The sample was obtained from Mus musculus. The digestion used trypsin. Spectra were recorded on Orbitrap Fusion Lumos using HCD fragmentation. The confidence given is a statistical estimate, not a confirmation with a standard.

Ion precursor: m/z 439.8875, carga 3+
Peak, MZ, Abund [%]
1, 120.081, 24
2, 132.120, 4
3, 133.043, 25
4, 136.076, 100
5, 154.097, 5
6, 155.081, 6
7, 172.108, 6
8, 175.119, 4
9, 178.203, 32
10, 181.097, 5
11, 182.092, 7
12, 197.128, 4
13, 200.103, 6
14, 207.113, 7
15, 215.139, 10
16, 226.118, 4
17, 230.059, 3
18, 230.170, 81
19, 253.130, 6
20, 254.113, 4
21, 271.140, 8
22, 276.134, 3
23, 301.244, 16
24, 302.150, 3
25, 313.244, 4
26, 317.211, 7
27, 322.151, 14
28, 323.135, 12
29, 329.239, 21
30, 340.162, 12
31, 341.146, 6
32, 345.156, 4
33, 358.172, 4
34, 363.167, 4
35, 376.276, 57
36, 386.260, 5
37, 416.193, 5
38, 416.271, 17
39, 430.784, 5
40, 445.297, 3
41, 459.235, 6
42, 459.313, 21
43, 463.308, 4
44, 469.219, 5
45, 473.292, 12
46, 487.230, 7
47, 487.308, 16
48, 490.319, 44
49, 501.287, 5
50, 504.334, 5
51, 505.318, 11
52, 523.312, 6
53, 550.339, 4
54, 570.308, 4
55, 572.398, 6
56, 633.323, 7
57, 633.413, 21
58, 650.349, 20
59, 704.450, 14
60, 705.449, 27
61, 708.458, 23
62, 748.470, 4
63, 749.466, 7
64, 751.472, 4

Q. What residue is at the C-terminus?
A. K = lysine.

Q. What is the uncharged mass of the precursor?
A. Neutral mass = 3 × (m/z − 1.00728) = 1316.641 Da.

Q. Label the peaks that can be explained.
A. 376.276 (y1+ +K(+229.16)) | 490.319 (y2+ +N) | 650.349 (y3+ +C(+57.02)) | 200.103 (b2+ +QA) | 271.140 (b3+ +A) | 358.172 (b4+ +S) | 473.292 (y2-NH3+) | 633.323 (y3-NH3+) | 182.092 (b2-H2O+) | 253.130 (b3-H2O+) | 254.113 (b3-NH3+) | 340.162 (b4-H2O+) | 341.146 (b4-NH3+) | 487.230 (b5-H2O+) | 172.108 (a2+) | 120.081 (imm F) | 133.043 (imm C(cam)) | 136.076 (imm Y) | 230.170 (tag ion)

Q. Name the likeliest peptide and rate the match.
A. QAASFYC(+57.02)NK(+229.16)
Chance of being right: 0.99

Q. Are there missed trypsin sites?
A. Zero missed sites.

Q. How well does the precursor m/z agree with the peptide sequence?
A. Error +1.6 ppm vs. calculated m/z 439.8868.

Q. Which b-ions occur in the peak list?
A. b2, b3 and b4.